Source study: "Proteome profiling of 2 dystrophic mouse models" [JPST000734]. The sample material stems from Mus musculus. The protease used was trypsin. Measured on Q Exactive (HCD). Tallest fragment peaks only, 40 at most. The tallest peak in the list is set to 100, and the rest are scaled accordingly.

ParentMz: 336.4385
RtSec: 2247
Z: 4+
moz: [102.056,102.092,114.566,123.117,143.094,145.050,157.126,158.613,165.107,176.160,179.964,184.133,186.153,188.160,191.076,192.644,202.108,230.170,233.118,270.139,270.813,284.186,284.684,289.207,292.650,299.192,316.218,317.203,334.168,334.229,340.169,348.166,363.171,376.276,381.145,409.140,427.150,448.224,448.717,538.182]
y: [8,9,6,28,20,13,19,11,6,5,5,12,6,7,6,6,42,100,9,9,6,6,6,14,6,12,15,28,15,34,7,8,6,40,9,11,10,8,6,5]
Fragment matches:
  376.28 y_1
  317.20 b_1
  448.22 y_5-H2O++
  448.72 y_5-NH3++
  289.21 a_1
  102.06 immonium E
  230.17 cleaved tag
Suggested sequence: (tmt)-SIEQLEK(tmt) with a calcium ion in place of two protons (+37.947 Da); the site is not settled, probability 30%; or something unlisted, probability 70%
Neutral mass: 1341.725 Da